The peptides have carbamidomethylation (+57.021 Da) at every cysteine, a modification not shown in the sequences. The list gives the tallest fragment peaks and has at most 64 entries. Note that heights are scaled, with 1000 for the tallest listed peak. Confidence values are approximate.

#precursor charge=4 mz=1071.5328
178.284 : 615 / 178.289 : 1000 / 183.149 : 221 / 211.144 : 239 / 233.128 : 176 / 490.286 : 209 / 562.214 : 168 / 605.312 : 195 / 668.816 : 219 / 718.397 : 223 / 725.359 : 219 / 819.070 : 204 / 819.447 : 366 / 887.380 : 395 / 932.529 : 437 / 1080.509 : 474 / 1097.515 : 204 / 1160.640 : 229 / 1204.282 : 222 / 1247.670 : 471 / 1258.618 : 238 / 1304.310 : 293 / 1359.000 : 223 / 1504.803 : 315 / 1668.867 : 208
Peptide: LPYGDEPDPITHLQTVAPHHAYYYSGISDILTLDETIK
Confidence in the match: probable
Runners-up: none found
PTMs: none | Elemental formula: C196H292N46O62 | Precursor mass error: -2.1 ppm | Share of listed intensity explained: 47% | Backbone bonds with an ion: 11 of 37 | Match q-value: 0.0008 | Protein match: Uncharacterized protein YjjI (yjjI, P37342) | Measured neutral mass: 4282.102 Da
What each peak is:
178.284 : 615 none / 178.289 : 1000 none / 183.149 : 221 a2 / 211.144 : 239 b2 / 233.128 : 176 none / 490.286 : 209 y4 / 562.214 : 168 int(PYGDE) / 605.312 : 195 y5 / 668.816 : 219 none / 718.397 : 223 y6 / 725.359 : 219 none / 819.070 : 204 none / 819.447 : 366 y7 / 887.380 : 395 b8 / 932.529 : 437 y8 / 1080.509 : 474 none / 1097.515 : 204 b10 / 1160.640 : 229 y10 / 1204.282 : 222 none / 1247.670 : 471 y11 / 1258.618 : 238 none / 1304.310 : 293 none / 1359.000 : 223 none / 1504.803 : 315 y14 / 1668.867 : 208 none

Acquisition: The sample material stems from Escherichia coli. Conditions of this sample: run type: fraction series; strain: K12; material: affinity pull-down eluate from cell lysate; genotype: SPA-tagged nusG; treatment: anti-FLAG pull-down, bait NusG; extract: sulfo-SDA crosslinked tryptic peptides, peptide size exclusion fraction; fraction: SEC fraction 05. The proteins underwent trypsin digestion. Acquisition instrument: Orbitrap Fusion Lumos.